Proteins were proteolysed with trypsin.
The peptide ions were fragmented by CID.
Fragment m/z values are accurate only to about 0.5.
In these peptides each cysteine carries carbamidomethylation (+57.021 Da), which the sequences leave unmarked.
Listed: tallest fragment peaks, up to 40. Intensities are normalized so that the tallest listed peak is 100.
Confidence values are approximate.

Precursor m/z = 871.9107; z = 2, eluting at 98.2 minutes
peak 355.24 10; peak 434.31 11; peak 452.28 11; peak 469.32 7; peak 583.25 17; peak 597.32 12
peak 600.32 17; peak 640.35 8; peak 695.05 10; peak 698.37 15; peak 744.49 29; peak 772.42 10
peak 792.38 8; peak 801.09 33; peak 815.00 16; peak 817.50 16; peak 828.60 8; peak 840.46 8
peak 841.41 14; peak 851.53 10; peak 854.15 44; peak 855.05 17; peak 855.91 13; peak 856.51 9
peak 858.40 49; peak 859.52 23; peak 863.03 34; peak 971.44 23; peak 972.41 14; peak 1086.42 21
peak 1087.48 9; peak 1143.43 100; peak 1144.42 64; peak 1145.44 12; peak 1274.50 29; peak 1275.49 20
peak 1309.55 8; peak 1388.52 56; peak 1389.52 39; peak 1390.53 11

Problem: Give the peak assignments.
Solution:
y4: 434.31
y5: 597.32
y6: 698.37
y7: 858.40
y8: 971.44
y9: 1086.42
y10: 1143.43
y11: 1274.50
y12: 1388.52
y12^2: 695.05
y13^2: 744.49
y14^2: 801.09
b4: 355.24
b5: 469.32
b6: 600.32
b8: 772.42
b12: 1309.55
y7-17: 841.41
b5-17: 452.28
b6-17: 583.25
b7-17: 640.35
parent-18^2: 863.03
y7 M+1: 859.52
y8 M+1: 972.41
y9 M+1: 1087.48
y10 M+1: 1144.42
y11 M+1: 1275.49
y12 M+1: 1389.52

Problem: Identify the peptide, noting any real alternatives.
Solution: AALVNMGDLCTYDTAK (near certain)

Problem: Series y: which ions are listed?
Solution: y4, y5, y6, y7, y8, y9, y10, y11, y12, y13 and y14.

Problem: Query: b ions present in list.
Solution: b4, b5, b6, b8 and b12.